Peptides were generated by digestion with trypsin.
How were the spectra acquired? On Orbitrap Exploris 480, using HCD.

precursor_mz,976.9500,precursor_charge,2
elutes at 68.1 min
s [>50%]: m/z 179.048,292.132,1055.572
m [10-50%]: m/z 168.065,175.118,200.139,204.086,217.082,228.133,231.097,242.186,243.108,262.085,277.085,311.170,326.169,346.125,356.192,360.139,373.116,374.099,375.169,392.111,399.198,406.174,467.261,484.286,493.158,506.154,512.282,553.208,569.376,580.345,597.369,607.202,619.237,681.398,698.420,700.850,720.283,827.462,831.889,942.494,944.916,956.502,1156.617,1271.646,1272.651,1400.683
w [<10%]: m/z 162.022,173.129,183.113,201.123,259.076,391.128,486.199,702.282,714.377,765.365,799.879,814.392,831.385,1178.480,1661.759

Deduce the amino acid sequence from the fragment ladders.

From precursor m/z 976.9500 and charge 2+, the neutral mass comes to 1951.885 Da.

From a start of water plus a proton (19.018), the y ions read from the C-terminal end:
y1 179.048: +160.030 = C(+57.02)
y2 292.132: +113.084 = L/I
y3 406.174: +114.042 = N
y4 553.208: +147.034 = M(+15.99)
Intact peptide (MH+) less the final y ion: 1399.68 = an unassigned stretch

b series from the N-terminal end, starting value H+ (1.007):
b2 242.186: +241.179 = a gap consistent with K + L/I
b4 484.286: +242.100 = a gap consistent with N + Q
b5 597.369: +113.083 = L/I
b6 698.420: +101.051 = T
b7 827.462: +129.042 = E
b8 956.502: +129.040 = E
b9 1055.572: +99.070 = V
b10 1156.617: +101.045 = T
b11 1271.646: +115.029 = D
b12 1400.683: +129.037 = E
b14 1661.759: +261.076 = a gap consistent with C(+57.02) + T, or M(+15.99) + N
The last b ion falls 273.12 short of MH+ minus water, which corresponds to a gap consistent with C(+57.02) + L/I, or S + W

What the steps support is [241.179 Da][242.100 Da]LTEEVTDEM(+15.99)NLC(+57.02); they leave the rest open. L stands for leucine or isoleucine, which have the same mass.

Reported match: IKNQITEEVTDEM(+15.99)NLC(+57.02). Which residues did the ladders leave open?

IK weighs 241.179, for the gap of 241.179.
NQ weighs 242.102, for the gap of 242.100.
Total: 1951.887 Da calculated, 1951.885 Da from the precursor.

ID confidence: confident, 99%
Annotated peaks: 173.13 (int VT-CO); 179.05 (y1); 183.11 (int VT-H2O); 200.14 (int NL-CO); 201.12 (int VT); 217.08 (int TD); 228.13 (int NL); 231.10 (int TE); 242.19 (b2); 243.11 (int NQ); 259.08 (int EM(+15.99)-H2O); 262.09 (int M(+15.99)N); 277.09 (int EM(+15.99)); 292.13 (y2); 346.13 (int TDE); 356.19 (int NQI); 360.14 (int TEE); 373.12 (int EM(+15.99)N-H2O); 374.10 (int DEM(+15.99)-H2O); 375.17 (int M(+15.99)NL); 391.13 (int EM(+15.99)N); 392.11 (int DEM(+15.99)); 406.17 (y3); 467.26 (b4-NH3); 484.29 (b4); 493.16 (int TDEM(+15.99)); 506.15 (int DEM(+15.99)N); 553.21 (y4); 569.38 (a5); 580.35 (b5-NH3); 597.37 (b5); 698.42 (b6); 700.85 (b12^2+); 765.37 (b13-H2O^2+); 827.46 (b7); 831.39 (b14^2+); 831.89 (b14^2+ isotope); 956.50 (b8); 1055.57 (b9); 1156.62 (b10); 1271.65 (b11); 1272.65 (b11 isotope); 1400.68 (b12); 1661.76 (b14)